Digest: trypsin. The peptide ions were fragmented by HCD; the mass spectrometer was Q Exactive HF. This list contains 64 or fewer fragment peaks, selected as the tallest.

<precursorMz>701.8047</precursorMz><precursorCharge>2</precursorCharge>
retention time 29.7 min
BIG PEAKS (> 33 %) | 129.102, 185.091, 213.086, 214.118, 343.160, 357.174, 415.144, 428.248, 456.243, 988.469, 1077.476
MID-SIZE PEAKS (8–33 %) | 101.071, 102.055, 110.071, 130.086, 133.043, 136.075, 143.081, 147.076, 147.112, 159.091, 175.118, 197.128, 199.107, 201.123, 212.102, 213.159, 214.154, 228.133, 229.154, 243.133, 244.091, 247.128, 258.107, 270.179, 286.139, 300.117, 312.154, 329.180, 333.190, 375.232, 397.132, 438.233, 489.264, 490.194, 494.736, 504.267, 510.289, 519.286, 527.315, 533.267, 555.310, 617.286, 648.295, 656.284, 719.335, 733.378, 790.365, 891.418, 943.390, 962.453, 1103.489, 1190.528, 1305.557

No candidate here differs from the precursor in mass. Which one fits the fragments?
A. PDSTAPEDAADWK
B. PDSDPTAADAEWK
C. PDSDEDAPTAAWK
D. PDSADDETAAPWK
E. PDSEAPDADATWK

The peptide is PDSDPTAADAEWK (B). Matched b and y ions by option: 7 for A, 15 for B, 10 for C, 7 for D and 7 for E.

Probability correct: 0.99
Ions assigned:
m/z 147.11: y1
m/z 333.19: y2
m/z 533.27: y4
m/z 648.30: y5
m/z 719.34: y6
m/z 790.37: y7
m/z 891.42: y8
m/z 988.47: y9
m/z 494.74: y9^2
m/z 1103.49: y10
m/z 1190.53: y11
m/z 1305.56: y12
m/z 213.09: b2
m/z 300.12: b3
m/z 415.14: b4
m/z 129.10: y1-18
m/z 130.09: y1-17
m/z 397.13: b4-18
m/z 185.09: a2
m/z 258.11: int(AAD)
m/z 102.06: imm(E)
m/z 159.09: imm(W)